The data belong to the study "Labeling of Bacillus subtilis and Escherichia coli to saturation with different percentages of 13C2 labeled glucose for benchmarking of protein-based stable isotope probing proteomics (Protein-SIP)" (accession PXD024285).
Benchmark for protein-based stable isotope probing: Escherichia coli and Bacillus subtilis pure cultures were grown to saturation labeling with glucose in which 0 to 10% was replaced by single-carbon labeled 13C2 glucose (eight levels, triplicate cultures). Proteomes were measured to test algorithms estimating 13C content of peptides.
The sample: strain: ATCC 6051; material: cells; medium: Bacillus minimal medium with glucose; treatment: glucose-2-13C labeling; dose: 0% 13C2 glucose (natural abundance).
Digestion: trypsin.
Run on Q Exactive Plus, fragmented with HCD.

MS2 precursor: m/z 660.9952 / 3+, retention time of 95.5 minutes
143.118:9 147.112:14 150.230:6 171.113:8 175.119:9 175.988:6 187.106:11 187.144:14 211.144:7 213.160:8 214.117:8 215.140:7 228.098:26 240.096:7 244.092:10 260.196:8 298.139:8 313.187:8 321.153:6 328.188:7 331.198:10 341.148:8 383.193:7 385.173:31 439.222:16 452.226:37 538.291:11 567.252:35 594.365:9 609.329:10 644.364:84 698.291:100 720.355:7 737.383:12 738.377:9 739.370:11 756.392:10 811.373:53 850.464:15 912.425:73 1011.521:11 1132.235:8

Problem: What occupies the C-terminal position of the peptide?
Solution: Arginine, written R.

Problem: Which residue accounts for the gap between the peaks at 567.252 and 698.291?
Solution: The interval measures 131.039 and matches methionine (M), residue mass 131.040.

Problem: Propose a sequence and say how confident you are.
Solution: VNENSVIVDVTIMDNYR
Reliability: almost certain
Also possible: none close

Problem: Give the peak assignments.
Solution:
698.291  y5
912.425  y7
811.373  y6
452.226  y3
567.252  y4
187.144  int(TI-CO)
187.106  int(SV)
739.370  b7-NH3
756.392  b7
244.092  int(NE)
175.119  y1
738.377  b7-H2O
214.117  b2
213.160  int(VI)
215.140  int(TI)
328.188  int(IVD)
321.153  y2-NH3

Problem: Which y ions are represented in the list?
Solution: y1, y3, y4, y5, y6 and y7.